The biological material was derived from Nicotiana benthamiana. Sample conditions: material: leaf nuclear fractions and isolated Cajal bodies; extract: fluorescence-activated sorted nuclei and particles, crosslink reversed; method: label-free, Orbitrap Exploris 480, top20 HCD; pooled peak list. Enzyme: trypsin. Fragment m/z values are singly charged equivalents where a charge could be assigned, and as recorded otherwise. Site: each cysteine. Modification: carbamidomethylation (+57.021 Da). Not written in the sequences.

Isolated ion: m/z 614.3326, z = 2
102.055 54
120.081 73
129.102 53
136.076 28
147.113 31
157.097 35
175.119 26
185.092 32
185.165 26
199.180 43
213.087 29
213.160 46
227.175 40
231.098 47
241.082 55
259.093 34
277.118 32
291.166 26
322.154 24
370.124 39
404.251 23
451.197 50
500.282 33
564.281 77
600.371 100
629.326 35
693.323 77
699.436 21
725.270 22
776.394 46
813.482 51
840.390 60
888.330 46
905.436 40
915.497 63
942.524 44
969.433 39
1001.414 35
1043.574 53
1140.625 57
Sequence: SPTENVPVLGSK - 99%
Formula: C53H90N14O19 | Observed mass: 1226.651 Da | Residues the ladder does not order: P7-V8, G10-S11
Interpreted peaks:
y1	147.113
y3	291.166
y4	404.251
y6	600.371
y7	699.436
y8	813.482
y9	942.524
y10	1043.574
y11	1140.625
b2	185.092
y1-H2O	129.102
a2	157.097
imm. E	102.055